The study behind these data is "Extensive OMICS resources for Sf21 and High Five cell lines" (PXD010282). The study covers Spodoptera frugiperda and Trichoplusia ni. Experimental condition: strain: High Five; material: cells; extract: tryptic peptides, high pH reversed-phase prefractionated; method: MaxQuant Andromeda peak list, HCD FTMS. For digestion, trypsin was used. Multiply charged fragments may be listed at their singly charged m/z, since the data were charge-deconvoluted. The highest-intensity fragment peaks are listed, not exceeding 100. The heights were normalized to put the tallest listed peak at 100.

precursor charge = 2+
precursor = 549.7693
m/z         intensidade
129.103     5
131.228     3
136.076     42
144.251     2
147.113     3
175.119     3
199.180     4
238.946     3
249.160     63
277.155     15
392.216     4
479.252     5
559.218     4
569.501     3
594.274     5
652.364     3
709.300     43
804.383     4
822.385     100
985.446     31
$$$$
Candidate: LYLDDSSSAK
Est. probability: 99%
PTMs: none
Chemical formula: C47H75N11O19
Theoretical neutral mass: 1097.5241 Da
Precursor mass error: -0.0 ppm
Backbone bonds with an ion: 7 of 9
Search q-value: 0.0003
Protein: Uncharacterized protein LOC113502899 isoform X1 (LOC113502899, A0A7E5WI57)
Organism: Trichoplusia ni
Precursor neutral mass: 1097.524 Da
Peaks accounted for: 129.103: y1-H2O, 136.076: imm Y, 147.113: y1, 249.160: a2, 277.155: b2, 392.216: y4, 479.252: y5, 594.274: y6, 709.300: y7, 822.385: y8, 985.446: y9